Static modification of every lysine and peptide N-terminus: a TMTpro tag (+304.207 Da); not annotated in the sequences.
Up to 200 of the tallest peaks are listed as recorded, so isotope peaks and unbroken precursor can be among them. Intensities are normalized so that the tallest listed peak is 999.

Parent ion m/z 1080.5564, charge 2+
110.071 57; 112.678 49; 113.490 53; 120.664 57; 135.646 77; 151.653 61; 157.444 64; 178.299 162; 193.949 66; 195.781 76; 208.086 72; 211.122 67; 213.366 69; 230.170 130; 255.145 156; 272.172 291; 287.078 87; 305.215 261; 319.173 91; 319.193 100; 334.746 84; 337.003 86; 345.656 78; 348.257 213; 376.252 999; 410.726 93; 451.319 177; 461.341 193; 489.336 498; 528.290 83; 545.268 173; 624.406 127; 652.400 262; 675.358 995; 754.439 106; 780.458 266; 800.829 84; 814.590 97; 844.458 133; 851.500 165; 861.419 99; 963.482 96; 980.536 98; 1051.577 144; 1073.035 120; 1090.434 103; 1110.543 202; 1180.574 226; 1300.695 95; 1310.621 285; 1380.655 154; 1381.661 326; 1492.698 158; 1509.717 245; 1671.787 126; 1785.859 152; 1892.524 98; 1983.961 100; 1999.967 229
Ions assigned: y2 (272.172), y4 (528.290), y5 (675.358), y7 (861.419), y10 (1180.574), y12 (1380.655), y14 (1671.787), b1 (376.252), b2 (489.336), b3 (652.400), b4 (780.458), b5 (851.500), b6 (980.536), b7 (1051.577), y2-NH3 (255.145), a1 (348.257), a2 (461.341), a3 (624.406), tag ion (305.215)
First choice: ALYQAEAFTADFQQPR, 99%
Formula: C92[13C]7H147N23[15N]2O29
Error: +0.5 ppm
Share of listed intensity explained: 53%
Cleavages seen: 11 of 15
Protein: Serine (or cysteine) peptidase inhibitor, clade A, member 3N (Serpina3n, G3X8T9)
Residues: 157-172
Protein's organism: Mus musculus
Stretches of unproven order: F8-T9, A10-D11, P15-R16

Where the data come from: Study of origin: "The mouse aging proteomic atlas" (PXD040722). The material is from Mus musculus. Proteomic atlas of aging across eight mouse tissues (aorta, brain, heart, kidney, liver, lung, gastrocnemius muscle, abdominal skin) from male mice aged 6, 15, 24 and 30 months, with 4 biological replicates per age. Whole-tissue lysates and, for five tissues, a low-soluble protein-enriched fraction were analysed with TMT16plex labelling, so each multiplexed run combines all ages. Sample conditions: strain: C57BL/6J; genotype: wild type; mixed in run: ages 6, 15, 24 and 30 months. The digestion used trypsin. Source instrument: Orbitrap Fusion Lumos.